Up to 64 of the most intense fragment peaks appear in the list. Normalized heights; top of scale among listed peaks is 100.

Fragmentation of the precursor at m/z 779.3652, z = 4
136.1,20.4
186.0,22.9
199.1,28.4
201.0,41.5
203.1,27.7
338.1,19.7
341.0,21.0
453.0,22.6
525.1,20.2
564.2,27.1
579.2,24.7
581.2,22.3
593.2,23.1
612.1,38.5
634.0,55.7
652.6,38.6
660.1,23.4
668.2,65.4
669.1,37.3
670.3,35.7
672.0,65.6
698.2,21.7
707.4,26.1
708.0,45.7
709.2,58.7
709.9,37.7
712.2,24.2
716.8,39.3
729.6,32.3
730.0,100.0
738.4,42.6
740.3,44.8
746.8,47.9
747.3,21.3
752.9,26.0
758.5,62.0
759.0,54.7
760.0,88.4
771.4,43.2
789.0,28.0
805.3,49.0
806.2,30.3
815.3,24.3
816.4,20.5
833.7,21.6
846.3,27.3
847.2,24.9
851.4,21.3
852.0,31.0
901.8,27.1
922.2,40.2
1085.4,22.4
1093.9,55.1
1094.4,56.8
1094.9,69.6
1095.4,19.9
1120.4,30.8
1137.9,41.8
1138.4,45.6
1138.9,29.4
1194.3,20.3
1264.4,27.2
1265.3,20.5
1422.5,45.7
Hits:
1. DTIGQGGVLSPGDVQHMSAGTGIMHSEYNR: good
Theoretical neutral mass: 3113.4295 Da
Share of listed intensity explained: 24%
Backbone bonds with an ion: 10 of 29
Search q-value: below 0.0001
Measured neutral mass: 3113.432 Da
Fragment annotation:
| m/z | ion |
|---|---|
| 581.2 | y4 |
| 668.2 | y5 |
| 805.3 | y6 |
| 525.1 | y8++ |
| 1264.4 | y11 |
| 1422.5 | y13 |
| 846.3 | y15++ |
| 1094.4 | y20++ |
| 1137.9 | y21++ |
| 1194.3 | y22++ |
| 199.1 | b2-H2O |
| 564.2 | y4-NH3 or y15+++ |
| 1085.4 | y20-NH3++ or y20-H2O++ |
| 136.1 | imm. Y |
| 669.1 | y5 M+1 |
| 806.2 | y6 M+1 |
| 1265.3 | y11 M+1 |

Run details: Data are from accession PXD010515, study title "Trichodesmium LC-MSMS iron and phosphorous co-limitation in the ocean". Sample species: Trichodesmium erythraeum IMS101. Recorded for this sample: strain: IMS101. Protein digestion was performed with trypsin. Mass spectrometer used: Orbitrap Fusion. The fragment scans are low resolution (about ±0.5 m/z).